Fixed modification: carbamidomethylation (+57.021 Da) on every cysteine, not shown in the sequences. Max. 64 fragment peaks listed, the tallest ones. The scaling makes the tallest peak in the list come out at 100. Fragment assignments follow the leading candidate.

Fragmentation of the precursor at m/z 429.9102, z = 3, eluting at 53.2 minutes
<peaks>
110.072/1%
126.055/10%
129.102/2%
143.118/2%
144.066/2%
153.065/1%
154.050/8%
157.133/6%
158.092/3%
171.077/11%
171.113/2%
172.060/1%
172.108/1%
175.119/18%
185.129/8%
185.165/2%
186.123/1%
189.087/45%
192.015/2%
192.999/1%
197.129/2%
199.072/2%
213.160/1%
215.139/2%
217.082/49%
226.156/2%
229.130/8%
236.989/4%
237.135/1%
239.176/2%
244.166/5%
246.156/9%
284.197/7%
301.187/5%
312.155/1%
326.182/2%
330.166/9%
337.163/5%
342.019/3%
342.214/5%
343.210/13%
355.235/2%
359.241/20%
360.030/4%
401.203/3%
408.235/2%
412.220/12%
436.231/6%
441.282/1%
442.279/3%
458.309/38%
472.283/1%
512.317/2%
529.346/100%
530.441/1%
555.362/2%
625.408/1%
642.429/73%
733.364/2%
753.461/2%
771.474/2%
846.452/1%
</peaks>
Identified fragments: {"y1 +R": 175.12, "y2 +A": 246.16, "y3 +P": 343.21, "y3++": 172.11, "y4 +V": 442.28, "y5 +L": 555.36, "b3 +AQH": 337.16, "b4 +V": 436.23, "b7 +PAE": 733.36, "b8 +L": 846.45, "y1-NH3": 158.09, "y2-NH3": 229.13, "y3-NH3": 326.18, "a4": 408.24, "imm(H)": 110.07}
Proposed sequence: AQHVPAELVPAR - strong
Modifications: none; Molecular formula: C57H94N18O16; Calculated monoisotopic mass: 1286.7095 Da; Precursor error: -0.6 ppm; Share of listed intensity explained: 14%
Likely interfering peptide: SEIAVIAR (2+, m/z 429.76): b2 217.08, b3 330.17, y3 359.24, b4 401.20, y4 458.31, y5 529.35, y6 642.43, y7 771.47

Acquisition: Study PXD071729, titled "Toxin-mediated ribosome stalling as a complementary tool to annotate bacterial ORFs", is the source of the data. Sampled organism(s): Mycobacterium tuberculosis H37Rv. Digestion was done with trypsin. MS used: Orbitrap Eclipse.